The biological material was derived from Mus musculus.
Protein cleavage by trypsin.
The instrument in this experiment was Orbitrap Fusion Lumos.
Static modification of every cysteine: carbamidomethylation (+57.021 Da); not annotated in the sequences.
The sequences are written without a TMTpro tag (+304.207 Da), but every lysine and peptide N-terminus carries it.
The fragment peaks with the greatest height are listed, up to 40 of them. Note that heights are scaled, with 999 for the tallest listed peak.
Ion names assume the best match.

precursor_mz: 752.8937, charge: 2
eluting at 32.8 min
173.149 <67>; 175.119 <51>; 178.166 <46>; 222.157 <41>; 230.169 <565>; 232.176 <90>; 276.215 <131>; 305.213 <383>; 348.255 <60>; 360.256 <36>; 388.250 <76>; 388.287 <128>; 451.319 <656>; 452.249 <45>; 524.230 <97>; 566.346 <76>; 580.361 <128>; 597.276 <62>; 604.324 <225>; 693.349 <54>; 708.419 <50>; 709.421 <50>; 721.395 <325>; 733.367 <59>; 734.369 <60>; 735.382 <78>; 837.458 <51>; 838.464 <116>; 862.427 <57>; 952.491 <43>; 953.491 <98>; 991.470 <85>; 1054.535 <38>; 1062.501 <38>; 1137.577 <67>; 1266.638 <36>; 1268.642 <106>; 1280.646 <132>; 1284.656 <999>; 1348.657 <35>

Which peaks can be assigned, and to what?
* 451.319 = y1
* 580.361 = y2
* 708.419 = y3
* 837.458 = y4
* 952.491 = y5
* 452.249 = b1
* 604.324 = b3-CH4SO
* 733.367 = b4-CH4SO
* 305.213 = cleaved tag

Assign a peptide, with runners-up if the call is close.
M[Oxidation]TDEQEK, 99%

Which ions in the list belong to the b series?
b1.

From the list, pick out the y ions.
y1, y2, y3, y4 and y5.

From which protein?
Transcription factor SOX-9 (Sox9, Q04887), residues 10 to 16.